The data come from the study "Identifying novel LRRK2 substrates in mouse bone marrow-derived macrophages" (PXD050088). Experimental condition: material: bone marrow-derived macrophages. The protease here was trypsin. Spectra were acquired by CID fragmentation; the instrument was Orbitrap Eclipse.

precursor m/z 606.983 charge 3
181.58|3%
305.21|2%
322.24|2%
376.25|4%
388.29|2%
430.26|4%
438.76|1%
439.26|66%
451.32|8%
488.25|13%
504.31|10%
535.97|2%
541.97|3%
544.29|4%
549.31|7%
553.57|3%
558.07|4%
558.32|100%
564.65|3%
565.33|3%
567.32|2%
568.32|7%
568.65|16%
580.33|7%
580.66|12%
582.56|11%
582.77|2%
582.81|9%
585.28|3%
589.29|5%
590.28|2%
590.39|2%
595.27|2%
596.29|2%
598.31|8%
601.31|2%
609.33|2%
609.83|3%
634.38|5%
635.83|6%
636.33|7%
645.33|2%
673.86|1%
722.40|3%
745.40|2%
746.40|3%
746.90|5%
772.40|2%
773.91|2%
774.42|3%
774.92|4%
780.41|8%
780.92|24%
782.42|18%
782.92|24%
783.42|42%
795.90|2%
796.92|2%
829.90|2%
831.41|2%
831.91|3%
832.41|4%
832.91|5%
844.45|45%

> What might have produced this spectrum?
(+304.21)-AQPQDSRGGS(+79.97)K(+304.21) (confident)

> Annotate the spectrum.
451.32 (y_1) | 488.25 (y_6²⁺) | 376.25 (b_1) | 504.31 (b_2) | 844.45 (b_5) | 544.29 (b_7²⁺) | 601.31 (b_9²⁺) | 634.38 (y_4-H3PO4) | 439.26 (y_6-H3PO4²⁺) | 609.33 (y_9-H3PO4²⁺) | 635.83 (b_10-H3PO4²⁺) | 305.21 (cleaved tag) | 636.33 (b_10-H3PO4²⁺+i)

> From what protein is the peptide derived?
Splicing factor 3B subunit 2 (Sf3b2, Q3UJB0), residues 861 to 871.

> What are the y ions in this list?
y1 and y6.

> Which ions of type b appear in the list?
b1, b2, b5, b7 and b9.